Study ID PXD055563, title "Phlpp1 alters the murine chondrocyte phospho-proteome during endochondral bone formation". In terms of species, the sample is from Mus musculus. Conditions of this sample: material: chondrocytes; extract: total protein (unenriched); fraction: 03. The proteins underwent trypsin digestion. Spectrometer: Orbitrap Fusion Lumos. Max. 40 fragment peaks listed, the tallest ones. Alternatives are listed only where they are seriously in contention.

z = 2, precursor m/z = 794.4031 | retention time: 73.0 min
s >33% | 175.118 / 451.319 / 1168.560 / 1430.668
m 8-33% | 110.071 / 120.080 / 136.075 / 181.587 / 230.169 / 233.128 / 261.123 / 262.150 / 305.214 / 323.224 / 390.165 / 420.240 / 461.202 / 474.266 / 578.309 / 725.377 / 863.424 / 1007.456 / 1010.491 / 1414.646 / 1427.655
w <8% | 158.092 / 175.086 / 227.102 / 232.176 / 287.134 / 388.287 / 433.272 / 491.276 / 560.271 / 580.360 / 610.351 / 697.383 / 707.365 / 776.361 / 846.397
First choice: [TMTpro]-DASFPYEAVER
Confidence in the match: 0.99
Formula: C65[13C]7H107N15[15N]2O23 | Precursor mass error: +1.0 ppm | Share of listed intensity explained: 51% | Bonds covered: 6 of 10 | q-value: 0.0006 | Order not fixed by the main ion series: P5-E7, A8-E10
Assignments:
y(1)	175.12
y(4)	474.27
y(7)	863.42
y(8)	1010.49
y(10)	1168.56
b(1)	420.24
b(2)	491.28
b(3)	578.31
b(4)	725.38
y(1)-NH3	158.09
y(2)-NH3	287.13
y(7)-NH3	846.40
b(4)-H2O	707.37
a(4)	697.38
PYE internal	390.17
PYEA internal	461.20
PYEAV internal	560.27
Imm-F	120.08
Imm-Y	136.08
cleaved tag	305.21